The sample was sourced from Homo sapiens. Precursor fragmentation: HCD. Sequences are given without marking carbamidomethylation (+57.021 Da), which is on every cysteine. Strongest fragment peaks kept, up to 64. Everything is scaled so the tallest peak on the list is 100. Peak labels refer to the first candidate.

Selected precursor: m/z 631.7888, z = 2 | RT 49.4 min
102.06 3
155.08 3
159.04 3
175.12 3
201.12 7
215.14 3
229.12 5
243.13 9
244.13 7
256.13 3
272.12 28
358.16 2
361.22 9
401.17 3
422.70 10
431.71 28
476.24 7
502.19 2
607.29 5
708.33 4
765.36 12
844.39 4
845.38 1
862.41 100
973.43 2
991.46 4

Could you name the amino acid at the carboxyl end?
R, that is, arginine.

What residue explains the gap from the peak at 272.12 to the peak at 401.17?
The step is 129.05; glutamate (E) has residue mass 129.04 and matches it.

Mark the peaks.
[(175.12, "y1 +R"), (361.22, "y3 +SV"), (476.24, "y4 +D"), (607.29, "y5 +M"), (708.33, "y6 +T"), (765.36, "y7 +G"), (862.41, "y8 +P"), (431.71, "y8++"), (991.46, "y9 +E"), (159.04, "b1 +(carb)-D"), (272.12, "b2 +L"), (401.17, "b3 +E"), (844.39, "y8-H2O"), (845.38, "y8-NH3"), (422.70, "y8-H2O++"), (244.13, "a2"), (155.08, "int PG"), (215.14, "int LE-CO"), (243.13, "int LE"), (256.13, "int PGT"), (502.19, "int PGTMD"), (102.06, "imm. E")]

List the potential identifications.
(carb)-DLEPGTMDSVR [99%]

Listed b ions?
b1, b2 and b3.